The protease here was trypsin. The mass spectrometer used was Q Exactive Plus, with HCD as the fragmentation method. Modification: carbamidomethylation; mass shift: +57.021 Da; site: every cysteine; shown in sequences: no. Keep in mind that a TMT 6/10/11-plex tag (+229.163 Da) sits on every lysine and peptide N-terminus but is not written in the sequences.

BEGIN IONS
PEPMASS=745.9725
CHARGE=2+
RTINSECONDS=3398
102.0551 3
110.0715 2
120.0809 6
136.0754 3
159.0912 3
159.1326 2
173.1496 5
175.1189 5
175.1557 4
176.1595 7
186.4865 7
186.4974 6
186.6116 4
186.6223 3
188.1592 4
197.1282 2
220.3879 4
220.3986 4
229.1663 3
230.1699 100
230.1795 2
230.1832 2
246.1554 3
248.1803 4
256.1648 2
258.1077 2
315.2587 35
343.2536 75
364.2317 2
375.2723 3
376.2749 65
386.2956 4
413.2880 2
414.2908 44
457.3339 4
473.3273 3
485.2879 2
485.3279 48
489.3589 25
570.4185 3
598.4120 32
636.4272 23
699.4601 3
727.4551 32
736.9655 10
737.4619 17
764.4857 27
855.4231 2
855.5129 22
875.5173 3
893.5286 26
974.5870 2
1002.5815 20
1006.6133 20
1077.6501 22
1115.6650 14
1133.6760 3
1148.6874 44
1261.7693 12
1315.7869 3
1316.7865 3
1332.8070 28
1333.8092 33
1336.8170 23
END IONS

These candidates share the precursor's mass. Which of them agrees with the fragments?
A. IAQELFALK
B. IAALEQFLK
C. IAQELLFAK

B, IAALEQFLK.

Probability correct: 99%
Peak assignments: 376.2749 = y1 | 489.3589 = y2 | 636.4272 = y3 | 764.4857 = y4 | 893.5286 = y5 | 1006.6133 = y6 | 1077.6501 = y7 | 1148.6874 = y8 | 343.2536 = b1 | 414.2908 = b2 | 485.3279 = b3 | 598.4120 = b4 | 727.4551 = b5 | 855.5129 = b6 | 1002.5815 = b7 | 1115.6650 = b8 | 875.5173 = y5-H2O | 315.2587 = a1 | 386.2956 = a2 | 457.3339 = a3 | 570.4185 = a4 | 699.4601 = a5 | 974.5870 = a7 | 736.9655 = precursor-H2O 2+ | 737.4619 = precursor-NH3 2+ | 256.1648 = AAL internal | 258.1077 = EQ internal | 102.0551 = imm. E | 120.0809 = imm. F | 230.1699 = whole tag